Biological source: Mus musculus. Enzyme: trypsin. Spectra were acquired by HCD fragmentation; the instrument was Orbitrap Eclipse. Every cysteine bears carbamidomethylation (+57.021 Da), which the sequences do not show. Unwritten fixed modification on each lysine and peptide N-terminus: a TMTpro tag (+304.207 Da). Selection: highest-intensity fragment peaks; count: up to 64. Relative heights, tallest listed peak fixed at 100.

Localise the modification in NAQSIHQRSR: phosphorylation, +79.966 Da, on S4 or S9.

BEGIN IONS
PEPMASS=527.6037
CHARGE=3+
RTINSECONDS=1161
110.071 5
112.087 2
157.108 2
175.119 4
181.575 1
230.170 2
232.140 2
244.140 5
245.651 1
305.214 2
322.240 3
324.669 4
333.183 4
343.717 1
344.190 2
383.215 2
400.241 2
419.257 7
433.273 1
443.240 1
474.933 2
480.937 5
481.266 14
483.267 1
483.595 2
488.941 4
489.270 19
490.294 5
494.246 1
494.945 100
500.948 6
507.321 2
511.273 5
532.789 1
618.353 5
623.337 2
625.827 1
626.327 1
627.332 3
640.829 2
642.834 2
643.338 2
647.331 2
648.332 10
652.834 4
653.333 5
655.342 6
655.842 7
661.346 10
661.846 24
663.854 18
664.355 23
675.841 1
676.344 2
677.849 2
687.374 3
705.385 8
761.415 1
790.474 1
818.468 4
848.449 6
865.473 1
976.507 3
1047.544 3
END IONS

The site is S9, and the peptide is written NAQSIHQRS(ph)R. Ion evidence (b4 at 705.385 and b5 at 818.468) fits S9, not S4.

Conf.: near certain
Labelled peaks:
m/z 494.945: precursor-H3PO4+++
m/z 705.385: b4
m/z 419.257: b1
m/z 110.071: H immonium
m/z 490.294: b2
m/z 618.353: b3
m/z 244.140: y2-H3PO4
m/z 333.183: y5-H3PO4++
m/z 175.119: y1
m/z 818.468: b5
m/z 687.374: b4-H2O
m/z 305.214: intact tag
m/z 112.087: R-NH3 immonium
m/z 157.108: y1-H2O
m/z 400.241: y3-H3PO4
m/z 532.789: y9-H3PO4++
m/z 865.473: y7-H3PO4
m/z 790.474: a5